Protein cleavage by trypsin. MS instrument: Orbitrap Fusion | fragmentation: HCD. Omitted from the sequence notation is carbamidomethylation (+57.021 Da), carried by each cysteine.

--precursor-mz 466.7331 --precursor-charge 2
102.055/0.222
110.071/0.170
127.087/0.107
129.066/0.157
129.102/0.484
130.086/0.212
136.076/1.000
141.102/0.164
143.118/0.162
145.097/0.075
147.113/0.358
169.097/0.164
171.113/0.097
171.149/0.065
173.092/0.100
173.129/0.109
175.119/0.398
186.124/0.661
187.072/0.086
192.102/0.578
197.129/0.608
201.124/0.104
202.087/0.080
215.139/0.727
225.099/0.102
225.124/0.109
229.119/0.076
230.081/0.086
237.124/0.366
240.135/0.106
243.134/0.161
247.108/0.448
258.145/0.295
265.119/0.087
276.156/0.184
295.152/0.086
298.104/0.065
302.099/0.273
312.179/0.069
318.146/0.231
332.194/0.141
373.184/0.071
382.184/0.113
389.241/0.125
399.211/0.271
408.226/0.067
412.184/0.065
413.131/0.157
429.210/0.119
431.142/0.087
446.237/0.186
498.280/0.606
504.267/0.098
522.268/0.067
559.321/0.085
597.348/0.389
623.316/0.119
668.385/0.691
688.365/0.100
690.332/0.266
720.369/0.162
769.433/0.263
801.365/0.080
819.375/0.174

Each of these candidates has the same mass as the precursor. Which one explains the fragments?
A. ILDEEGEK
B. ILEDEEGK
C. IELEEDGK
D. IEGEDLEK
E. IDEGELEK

Answer: D, IEGEDLEK. How many b and y ions match? 3 for A, 2 for B, 4 for C, 7 for D and 5 for E.

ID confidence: 0.99
Peaks accounted for:
mz,ion
102.055,imm. E
129.102,y1-H2O
130.086,y1-NH3
147.113,y1
215.139,a2
225.124,b2-H2O
243.134,b2
258.145,y2-H2O
276.156,y2
389.241,y3
504.267,y4
690.332,y6
801.365,y7-H2O
819.375,y7